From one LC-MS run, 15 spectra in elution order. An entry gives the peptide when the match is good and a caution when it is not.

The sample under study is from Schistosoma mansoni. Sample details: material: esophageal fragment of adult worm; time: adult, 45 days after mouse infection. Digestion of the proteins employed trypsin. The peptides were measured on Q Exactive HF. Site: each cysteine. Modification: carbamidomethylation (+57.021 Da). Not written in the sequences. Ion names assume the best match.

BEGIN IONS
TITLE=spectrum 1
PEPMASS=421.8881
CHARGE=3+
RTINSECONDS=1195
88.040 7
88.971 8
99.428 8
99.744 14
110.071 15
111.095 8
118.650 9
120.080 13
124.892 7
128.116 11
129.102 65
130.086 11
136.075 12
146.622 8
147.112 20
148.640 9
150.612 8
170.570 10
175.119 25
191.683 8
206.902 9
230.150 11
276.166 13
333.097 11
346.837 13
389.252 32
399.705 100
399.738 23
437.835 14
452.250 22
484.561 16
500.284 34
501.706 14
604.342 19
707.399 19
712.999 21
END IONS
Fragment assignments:
ion	m/z
y1 +R	175.119
y2 +T	276.166
y3 +L	389.252
y5 +SQ	604.342
b2 +TK	230.150
y4-17	500.284
Likeliest peptide: TKEEATSQLTR (confidence 0.85)
Molecular formula: C51H90N16O21; Precursor error: -3.3 ppm; Explained intensity: 21%; Measured neutral mass: 1262.642 Da

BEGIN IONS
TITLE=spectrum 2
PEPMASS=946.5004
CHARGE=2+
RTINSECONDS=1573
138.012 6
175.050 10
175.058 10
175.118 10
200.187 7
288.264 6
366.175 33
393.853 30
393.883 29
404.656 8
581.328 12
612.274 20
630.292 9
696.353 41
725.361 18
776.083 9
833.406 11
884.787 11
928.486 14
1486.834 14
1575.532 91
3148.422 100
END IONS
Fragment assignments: -
Likeliest peptide: unidentified
Measured neutral mass: 1890.986 Da

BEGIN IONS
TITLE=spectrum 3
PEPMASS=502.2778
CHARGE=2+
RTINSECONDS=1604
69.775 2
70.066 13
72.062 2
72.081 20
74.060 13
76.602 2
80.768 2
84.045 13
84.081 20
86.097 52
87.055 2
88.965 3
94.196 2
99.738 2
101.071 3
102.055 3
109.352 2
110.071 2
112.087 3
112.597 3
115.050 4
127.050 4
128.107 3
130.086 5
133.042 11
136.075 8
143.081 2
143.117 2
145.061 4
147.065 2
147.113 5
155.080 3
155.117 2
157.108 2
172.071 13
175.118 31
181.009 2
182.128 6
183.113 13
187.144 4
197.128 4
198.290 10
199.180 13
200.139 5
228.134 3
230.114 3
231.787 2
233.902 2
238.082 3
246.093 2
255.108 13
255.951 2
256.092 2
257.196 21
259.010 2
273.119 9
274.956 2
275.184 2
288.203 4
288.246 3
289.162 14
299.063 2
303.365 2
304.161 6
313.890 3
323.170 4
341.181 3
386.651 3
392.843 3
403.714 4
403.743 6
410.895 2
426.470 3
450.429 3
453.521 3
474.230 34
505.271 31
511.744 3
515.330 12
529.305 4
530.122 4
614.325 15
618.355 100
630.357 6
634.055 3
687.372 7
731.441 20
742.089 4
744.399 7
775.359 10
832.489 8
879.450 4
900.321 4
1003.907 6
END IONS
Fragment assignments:
ion	m/z
y1 +R	175.118
y4 +TQT	505.271
y5 +I	618.355
y6 +I	731.441
y7 +T	832.489
b2 +GN	172.071
b3 +T	273.119
y1-18	157.108
b3-18	255.108
b3-17	256.092
Imm-T	74.060
Imm-Q-17	84.045
Imm-L/I	86.097
Imm-N	87.055
Imm-Q	101.071
Imm-R-17	112.087
Likeliest peptide: GNTIITQTR (confidence 0.80)
Measured neutral mass: 1002.541 Da

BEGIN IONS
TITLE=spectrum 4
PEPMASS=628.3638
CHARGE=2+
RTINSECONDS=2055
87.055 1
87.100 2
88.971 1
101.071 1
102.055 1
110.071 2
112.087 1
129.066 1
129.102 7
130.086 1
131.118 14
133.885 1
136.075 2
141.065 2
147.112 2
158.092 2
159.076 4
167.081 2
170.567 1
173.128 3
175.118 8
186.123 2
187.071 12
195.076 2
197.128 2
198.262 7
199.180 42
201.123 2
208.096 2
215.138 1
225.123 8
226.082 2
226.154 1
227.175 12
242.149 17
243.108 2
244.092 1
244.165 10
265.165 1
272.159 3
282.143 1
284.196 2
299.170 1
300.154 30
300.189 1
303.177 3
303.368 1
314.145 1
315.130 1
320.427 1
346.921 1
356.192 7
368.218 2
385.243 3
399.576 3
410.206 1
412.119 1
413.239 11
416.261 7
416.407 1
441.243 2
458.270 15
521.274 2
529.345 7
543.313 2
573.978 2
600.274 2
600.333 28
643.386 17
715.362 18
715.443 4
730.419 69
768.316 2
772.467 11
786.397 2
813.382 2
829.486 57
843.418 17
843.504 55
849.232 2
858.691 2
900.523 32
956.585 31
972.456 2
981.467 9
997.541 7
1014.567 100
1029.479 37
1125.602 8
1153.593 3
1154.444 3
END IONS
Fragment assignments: -
Likeliest peptide: none found
Measured neutral mass: 1254.713 Da

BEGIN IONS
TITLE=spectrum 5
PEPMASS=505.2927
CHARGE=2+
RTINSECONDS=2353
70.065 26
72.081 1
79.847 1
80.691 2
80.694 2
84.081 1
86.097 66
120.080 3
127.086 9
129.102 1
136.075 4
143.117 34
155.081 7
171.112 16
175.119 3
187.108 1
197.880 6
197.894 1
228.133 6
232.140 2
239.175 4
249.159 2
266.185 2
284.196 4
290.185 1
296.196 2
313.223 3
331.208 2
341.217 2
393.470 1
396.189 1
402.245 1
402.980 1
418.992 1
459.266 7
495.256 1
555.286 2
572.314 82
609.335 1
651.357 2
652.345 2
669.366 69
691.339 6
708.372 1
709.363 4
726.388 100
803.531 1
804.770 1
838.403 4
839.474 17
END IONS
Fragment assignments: -
Likeliest peptide: unidentified
Measured neutral mass: 1008.571 Da

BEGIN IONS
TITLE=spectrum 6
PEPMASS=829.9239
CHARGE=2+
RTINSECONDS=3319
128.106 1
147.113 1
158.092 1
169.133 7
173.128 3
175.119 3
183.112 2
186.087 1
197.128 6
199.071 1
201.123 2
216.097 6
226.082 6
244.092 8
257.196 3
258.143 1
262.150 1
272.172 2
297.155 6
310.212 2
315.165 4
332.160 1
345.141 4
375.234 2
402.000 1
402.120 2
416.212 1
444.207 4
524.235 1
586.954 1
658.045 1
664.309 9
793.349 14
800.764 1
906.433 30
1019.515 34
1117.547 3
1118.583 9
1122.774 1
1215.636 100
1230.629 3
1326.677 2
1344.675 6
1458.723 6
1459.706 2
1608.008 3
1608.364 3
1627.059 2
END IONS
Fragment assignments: -
Likeliest peptide: unassigned
Measured neutral mass: 1657.833 Da

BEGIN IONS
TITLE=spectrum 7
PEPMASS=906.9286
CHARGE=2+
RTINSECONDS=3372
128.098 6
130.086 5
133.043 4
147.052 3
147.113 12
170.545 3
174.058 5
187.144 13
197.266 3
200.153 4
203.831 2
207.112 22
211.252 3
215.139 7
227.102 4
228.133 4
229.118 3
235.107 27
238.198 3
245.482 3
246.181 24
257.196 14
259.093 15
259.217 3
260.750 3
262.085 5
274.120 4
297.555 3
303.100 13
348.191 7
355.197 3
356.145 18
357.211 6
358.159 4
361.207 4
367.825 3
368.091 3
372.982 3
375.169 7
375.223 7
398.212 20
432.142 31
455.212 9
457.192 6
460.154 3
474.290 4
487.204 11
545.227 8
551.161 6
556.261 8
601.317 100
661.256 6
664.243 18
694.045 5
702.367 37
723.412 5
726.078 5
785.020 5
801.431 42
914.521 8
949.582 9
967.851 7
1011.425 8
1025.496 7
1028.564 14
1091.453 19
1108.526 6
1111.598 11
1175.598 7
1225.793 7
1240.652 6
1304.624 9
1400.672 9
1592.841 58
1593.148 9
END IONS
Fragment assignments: -
Likeliest peptide: unknown
Measured neutral mass: 1811.843 Da
Part of the spectrum fits: SFLCEM[Oxidation]NIVTPEEVK/2 at m/z 906.43, with y1 147.113, b2 235.107, y2 246.181, b3 348.191, y3 375.223, y5 601.317, y6 702.367, y7 801.431, y8 914.521, b8 1011.425, y9 1028.564, y10 1175.598

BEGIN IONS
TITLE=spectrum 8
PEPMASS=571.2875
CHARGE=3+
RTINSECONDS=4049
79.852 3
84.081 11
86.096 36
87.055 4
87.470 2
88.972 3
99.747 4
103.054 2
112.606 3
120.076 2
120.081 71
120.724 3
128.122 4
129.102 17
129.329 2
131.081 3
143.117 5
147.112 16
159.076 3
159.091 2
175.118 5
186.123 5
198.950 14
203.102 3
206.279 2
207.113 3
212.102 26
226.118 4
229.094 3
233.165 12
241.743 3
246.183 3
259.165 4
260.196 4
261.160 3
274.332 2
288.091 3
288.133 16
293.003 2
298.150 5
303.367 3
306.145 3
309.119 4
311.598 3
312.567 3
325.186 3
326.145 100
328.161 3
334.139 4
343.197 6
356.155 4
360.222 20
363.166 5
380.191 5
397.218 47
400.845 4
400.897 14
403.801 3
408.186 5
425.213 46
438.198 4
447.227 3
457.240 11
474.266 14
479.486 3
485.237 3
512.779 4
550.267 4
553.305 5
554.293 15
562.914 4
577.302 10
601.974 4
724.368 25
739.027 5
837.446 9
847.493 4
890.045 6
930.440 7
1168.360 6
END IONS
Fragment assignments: -
Likeliest peptide: no reliable match
Measured neutral mass: 1710.841 Da

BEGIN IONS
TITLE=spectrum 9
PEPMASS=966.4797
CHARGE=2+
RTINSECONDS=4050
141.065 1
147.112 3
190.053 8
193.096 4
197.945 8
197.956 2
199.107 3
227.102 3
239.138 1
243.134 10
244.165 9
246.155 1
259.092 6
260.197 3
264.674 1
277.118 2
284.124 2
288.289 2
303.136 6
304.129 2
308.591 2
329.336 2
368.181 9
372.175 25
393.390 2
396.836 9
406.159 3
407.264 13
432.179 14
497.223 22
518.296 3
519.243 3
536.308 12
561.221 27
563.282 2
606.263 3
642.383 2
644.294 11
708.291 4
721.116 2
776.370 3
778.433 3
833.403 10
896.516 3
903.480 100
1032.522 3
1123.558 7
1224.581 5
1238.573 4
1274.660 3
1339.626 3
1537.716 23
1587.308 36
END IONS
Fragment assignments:
ion	m/z
y1 +K	147.112
y2 +L	260.197
y7	776.370
b2 +[Acetyl]-SE	259.092
b3 +L	372.175
Likeliest peptide: [Acetyl]-SELRVAEISEDTADNLK (confidence 0.30)
Measured neutral mass: 1930.945 Da

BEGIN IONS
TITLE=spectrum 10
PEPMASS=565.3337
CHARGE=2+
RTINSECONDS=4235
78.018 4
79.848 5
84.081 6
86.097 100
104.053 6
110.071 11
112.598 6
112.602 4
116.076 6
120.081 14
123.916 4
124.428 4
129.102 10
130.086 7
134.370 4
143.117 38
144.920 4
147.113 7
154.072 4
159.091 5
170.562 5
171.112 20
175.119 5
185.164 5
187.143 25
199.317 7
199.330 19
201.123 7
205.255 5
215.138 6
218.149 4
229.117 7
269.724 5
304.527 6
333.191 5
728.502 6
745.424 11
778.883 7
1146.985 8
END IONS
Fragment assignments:
ion	m/z
y1 +K	147.113
y2 +W	333.191
y6	745.424
b2 +GI	171.112
y1-18	129.102
y1-17	130.086
a2	143.117
int IT-28	187.143
int ID-28	201.123
int IT	215.138
int ID	229.117
Imm-K-17	84.081
Imm-L/I	86.097
Imm-W	159.091
Likeliest peptide: GITIDIALWK (confidence 0.70)
Measured neutral mass: 1128.653 Da

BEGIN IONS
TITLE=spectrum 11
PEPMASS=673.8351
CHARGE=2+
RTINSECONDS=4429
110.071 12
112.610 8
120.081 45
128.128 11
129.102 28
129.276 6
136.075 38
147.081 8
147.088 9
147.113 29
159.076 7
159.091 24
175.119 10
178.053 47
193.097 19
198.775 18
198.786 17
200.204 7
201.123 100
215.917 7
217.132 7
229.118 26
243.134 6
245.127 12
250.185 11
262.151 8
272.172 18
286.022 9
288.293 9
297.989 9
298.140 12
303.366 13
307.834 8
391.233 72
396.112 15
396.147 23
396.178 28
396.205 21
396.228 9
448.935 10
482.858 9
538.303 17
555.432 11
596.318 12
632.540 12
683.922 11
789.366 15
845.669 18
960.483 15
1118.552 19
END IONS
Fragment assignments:
ion	m/z
y1 +K	147.113
y3 +PF	391.233
y4 +F	538.303
y8	960.483
y10 +SA	1118.552
b2 +DL	229.118
y1-18	129.102
b3-18	298.140
a2	201.123
Imm-F	120.081
Likeliest peptide: DLSASFTSFPFK (confidence 0.80)
Measured neutral mass: 1345.656 Da

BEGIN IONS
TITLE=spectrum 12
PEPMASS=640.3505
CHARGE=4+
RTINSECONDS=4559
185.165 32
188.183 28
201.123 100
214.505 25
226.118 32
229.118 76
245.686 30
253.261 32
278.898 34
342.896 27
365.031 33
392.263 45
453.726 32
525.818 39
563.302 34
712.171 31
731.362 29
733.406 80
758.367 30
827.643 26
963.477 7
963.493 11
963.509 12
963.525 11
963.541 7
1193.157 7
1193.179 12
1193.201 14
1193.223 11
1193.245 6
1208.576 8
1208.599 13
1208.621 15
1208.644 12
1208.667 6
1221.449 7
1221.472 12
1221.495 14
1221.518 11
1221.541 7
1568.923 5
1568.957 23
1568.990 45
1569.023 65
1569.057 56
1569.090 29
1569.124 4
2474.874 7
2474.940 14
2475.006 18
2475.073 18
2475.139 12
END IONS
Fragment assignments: -
Likeliest peptide: no reliable match
Measured neutral mass: 2557.373 Da

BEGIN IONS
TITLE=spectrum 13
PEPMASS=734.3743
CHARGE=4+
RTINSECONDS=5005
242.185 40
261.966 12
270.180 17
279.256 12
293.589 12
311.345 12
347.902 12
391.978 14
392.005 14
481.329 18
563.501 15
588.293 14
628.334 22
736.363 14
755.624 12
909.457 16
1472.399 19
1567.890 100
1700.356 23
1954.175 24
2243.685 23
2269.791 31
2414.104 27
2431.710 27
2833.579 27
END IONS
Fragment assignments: -
Likeliest peptide: unassigned
Measured neutral mass: 2933.468 Da

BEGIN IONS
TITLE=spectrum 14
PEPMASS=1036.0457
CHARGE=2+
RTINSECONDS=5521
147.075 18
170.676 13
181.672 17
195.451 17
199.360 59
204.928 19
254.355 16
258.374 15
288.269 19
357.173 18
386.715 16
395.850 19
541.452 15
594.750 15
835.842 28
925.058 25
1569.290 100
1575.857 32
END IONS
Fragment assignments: -
Likeliest peptide: unidentified
Measured neutral mass: 2070.077 Da

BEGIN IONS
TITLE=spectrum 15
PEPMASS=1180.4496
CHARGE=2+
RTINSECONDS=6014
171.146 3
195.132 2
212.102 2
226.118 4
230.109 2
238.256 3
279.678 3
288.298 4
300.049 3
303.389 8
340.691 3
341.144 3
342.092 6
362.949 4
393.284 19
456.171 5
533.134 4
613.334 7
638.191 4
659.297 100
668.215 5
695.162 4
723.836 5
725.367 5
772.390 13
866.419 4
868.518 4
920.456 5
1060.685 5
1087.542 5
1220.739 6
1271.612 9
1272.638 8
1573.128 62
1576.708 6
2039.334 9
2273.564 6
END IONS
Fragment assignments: -
Likeliest peptide: unassigned
Measured neutral mass: 2358.885 Da